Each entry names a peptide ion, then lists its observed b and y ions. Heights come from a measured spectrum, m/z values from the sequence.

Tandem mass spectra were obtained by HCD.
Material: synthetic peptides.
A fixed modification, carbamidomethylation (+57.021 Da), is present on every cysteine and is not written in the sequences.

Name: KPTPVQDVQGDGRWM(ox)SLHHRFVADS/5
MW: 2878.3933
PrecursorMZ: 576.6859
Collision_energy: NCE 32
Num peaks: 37
106.050 24 y1
212.631 2 b4^2+
221.077 17 y2
226.155 65 b2
262.166 6 b5^2+
292.114 2 y3
326.195 15 b6^2+
327.203 40 b3
383.708 35 b7^2+
391.182 1 y4
416.209 12 y7^2+
424.255 58 b4
433.243 5 b8^2+
484.738 19 y8^2+
501.238 1 y12^3+
522.267 2 b14^3+
523.324 100 b5
538.251 4 y5
572.279 39 y14^3+
610.622 17 y15^3+
629.629 73 y16^3+
672.315 93 y17^3+
683.671 2 b18^3+
694.352 12 y6
705.338 22 y18^3+
743.680 36 y19^3+
751.354 5 y12^2+
766.409 93 b7
786.366 9 y20^3+
831.411 24 y7
857.915 9 y14^2+
863.436 3 b22^3+
865.478 10 b8
915.429 4 y15^2+
943.939 17 y16^2+
968.470 12 y8
1007.969 10 y17^2+

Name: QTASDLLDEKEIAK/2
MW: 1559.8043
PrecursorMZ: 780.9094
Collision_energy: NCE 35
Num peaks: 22
147.113 93 y1
218.150 90 y2
230.114 72 b2
301.151 23 b3
331.234 46 y3
388.183 7 b4
460.277 55 y4
529.808 10 y9^2+
587.322 10 y10^2+
588.372 46 y5
616.294 10 b6
630.838 7 y11^2+
666.356 11 y12^2+
717.414 60 y6
832.441 100 y7
844.405 6 b8
945.525 91 y8
973.447 6 b9
1058.609 40 y9
1173.636 29 y10
1260.668 32 y11
1331.705 42 y12

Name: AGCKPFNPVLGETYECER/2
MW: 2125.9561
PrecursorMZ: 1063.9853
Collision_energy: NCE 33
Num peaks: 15
175.119 11 y1
289.096 79 b3
417.191 8 b4
464.192 15 y3
661.313 12 b6
756.298 8 y5
775.356 34 b7
857.346 16 y6
971.477 10 b9
1043.410 55 y8
1156.494 38 y9
1255.562 11 y10
1352.615 100 y11
1466.658 10 y12
1710.779 26 y14

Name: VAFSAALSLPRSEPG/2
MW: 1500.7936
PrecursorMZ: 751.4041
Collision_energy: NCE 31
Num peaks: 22
171.113 19 b2
173.092 37 y2
318.181 10 b3
405.213 14 b4
476.250 8 b5
545.268 3 y5
547.287 13 b6
557.324 1 b11^2+
642.321 74 y6
660.372 5 b7
747.404 1 b8
755.405 31 y7
842.437 100 y8
955.521 62 y9
1026.558 59 y10
1097.595 33 y11
1113.641 1 b11
1184.627 27 y12
1200.674 1 b12
1329.716 19 b13
1331.695 7 y13
1402.733 2 y14

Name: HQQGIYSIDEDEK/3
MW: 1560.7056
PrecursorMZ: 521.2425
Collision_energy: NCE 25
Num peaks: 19
147.113 8 y1
226.106 6 b4^2+
266.125 5 b2
276.155 6 y2
282.648 3 b5^2+
364.180 4 b6^2+
374.672 6 y6^2+
407.696 13 b7^2+
451.205 50 b4
499.719 14 y8^2+
520.225 14 y4
521.751 47 b9^2+
564.289 100 b5
635.252 65 y5
727.352 29 b6
748.336 37 y6
814.384 20 b7
835.368 61 y7
998.431 39 y8

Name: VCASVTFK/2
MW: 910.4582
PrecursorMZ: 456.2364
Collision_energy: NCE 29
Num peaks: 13
147.113 8 y1
260.106 24 b2
291.168 1 y5^2+
294.181 15 y2
331.143 2 b3
395.229 22 y3
406.702 23 y7^2+
418.175 1 b4
494.297 6 y4
517.244 1 b5
581.329 26 y5
652.366 100 y6
812.397 75 y7

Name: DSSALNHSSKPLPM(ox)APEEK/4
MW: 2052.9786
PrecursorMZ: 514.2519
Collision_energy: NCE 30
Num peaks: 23
147.113 22 y1
203.066 42 b2
251.629 4 y4^2+
276.155 32 y2
409.192 41 y7^2+
489.582 9 y13^3+
502.251 30 y4
527.596 15 y14^3+
565.291 32 y15^3+
573.288 17 y5
578.308 4 y10^2+
588.970 41 y16^3+
617.980 100 y17^3+
619.312 8 b12^2+
621.824 8 y11^2+
646.991 14 y18^3+
665.340 17 y12^2+
720.323 4 y6
733.869 16 y13^2+
790.891 5 y14^2+
817.376 37 y7
847.433 3 y15^2+
1027.513 10 y9

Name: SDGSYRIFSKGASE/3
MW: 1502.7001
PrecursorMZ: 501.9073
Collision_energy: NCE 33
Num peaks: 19
148.060 18 y1
203.066 31 b2
235.092 18 y2
260.088 4 b3
347.120 1 b4
363.151 3 y4
491.246 6 y5
497.769 4 y9^2+
578.278 14 y6
579.301 16 y10^2+
622.817 14 y11^2+
635.315 2 b12^2+
651.328 100 y12^2+
666.284 2 b6
708.841 32 y13^2+
725.346 6 y7
779.368 2 b7
838.430 2 y8
926.437 3 b8

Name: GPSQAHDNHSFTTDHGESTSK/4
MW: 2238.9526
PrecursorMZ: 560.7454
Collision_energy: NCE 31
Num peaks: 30
147.113 15 y1
155.081 25 b2
234.145 6 y2
242.114 11 b3
373.177 28 y7^2+
422.225 6 y4
430.691 4 y8^2+
441.209 10 b5
472.702 10 b9^2+
481.215 12 y9^2+
516.218 13 b10^2+
516.562 28 y14^3+
531.739 15 y10^2+
544.898 7 b15^3+
551.267 11 y5
554.905 22 y15^3+
600.591 26 y16^3+
605.273 22 y11^2+
606.919 9 b17^3+
608.289 41 y6
624.270 47 y17^3+
648.789 34 y12^2+
666.956 13 y18^3+
693.295 19 b7
695.967 100 y19^3+
717.318 7 y13^2+
745.348 10 y7
748.313 18 b14^2+
860.374 8 y8
935.901 6 y17^2+

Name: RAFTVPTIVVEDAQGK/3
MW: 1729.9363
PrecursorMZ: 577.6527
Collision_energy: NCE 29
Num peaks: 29
147.113 12 y1
204.134 11 y2
332.193 8 y3
336.695 4 b6^2+
373.688 6 y7^2+
387.219 7 b7^2+
403.230 16 y4
423.222 4 y8^2+
443.761 9 b8^2+
476.262 13 b4
493.295 8 b9^2+
518.257 53 y5
575.330 79 b5
578.814 11 y11^2+
647.299 69 y6
672.383 1 b6
678.872 1 y13^2+
746.368 100 y7
752.406 39 y14^2+
773.430 54 b7
787.925 3 y15^2+
845.436 56 y8
886.515 52 b8
958.520 12 y9
985.583 18 b9
1059.568 5 y10
1084.651 1 b10
1156.621 3 y11
1356.737 2 y13

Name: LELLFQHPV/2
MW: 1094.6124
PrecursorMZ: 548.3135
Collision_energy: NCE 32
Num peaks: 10
118.086 5 y1
215.139 92 y2
243.134 100 b2
352.198 30 y3
356.218 33 b3
480.257 10 y4
627.325 52 y5
740.409 41 y6
853.493 51 y7
982.536 11 y8